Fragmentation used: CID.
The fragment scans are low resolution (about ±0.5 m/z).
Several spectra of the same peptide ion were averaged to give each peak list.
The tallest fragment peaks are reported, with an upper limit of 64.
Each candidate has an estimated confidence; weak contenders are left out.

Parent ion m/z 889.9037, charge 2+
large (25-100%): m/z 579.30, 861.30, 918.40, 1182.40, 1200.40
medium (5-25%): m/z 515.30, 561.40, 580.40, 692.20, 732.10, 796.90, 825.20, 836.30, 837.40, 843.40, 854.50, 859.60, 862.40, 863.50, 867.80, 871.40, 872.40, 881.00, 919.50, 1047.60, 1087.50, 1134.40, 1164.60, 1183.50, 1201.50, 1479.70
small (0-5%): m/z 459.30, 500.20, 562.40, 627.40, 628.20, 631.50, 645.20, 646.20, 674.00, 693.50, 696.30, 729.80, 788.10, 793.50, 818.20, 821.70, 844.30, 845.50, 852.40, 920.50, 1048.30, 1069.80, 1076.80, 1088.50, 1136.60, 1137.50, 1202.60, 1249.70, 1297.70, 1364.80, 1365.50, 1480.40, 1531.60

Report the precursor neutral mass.
1777.793 Da [(m/z − 1.00728) × 2].

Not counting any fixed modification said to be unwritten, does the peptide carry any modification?
Yes (oxidation on M14).

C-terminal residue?
Lysine (K)

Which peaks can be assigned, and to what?
- 579.30: y5
- 692.20: y6
- 918.40: y8
- 1047.60: y9
- 1134.40: y10
- 1249.70: y11
- 1479.70: y13
- 796.90: y14²⁺
- 645.20: b6
- 861.30: b8
- 1087.50: b10
- 1200.40: b11
- 1297.70: b12
- 1531.60: b14
- 515.30: y9-H2O²⁺
- 837.40: y15-H2O²⁺
- 627.40: b6-H2O
- 843.40: b8-H2O
- 1182.40: b11-H2O
- 881.00: precursor-H2O²⁺
- 580.40: y5 13C
- 844.30: b8-H2O 13C
- 862.40: b8 13C
- 919.50: y8 13C
- 1088.50: b10 13C
- 1183.50: b11-H2O 13C
- 1201.50: b11 13C

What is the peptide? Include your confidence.
SVIDDDSEPELPSM[Oxidation]TK (99%)

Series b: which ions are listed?
b6, b8, b10, b11, b12 and b14.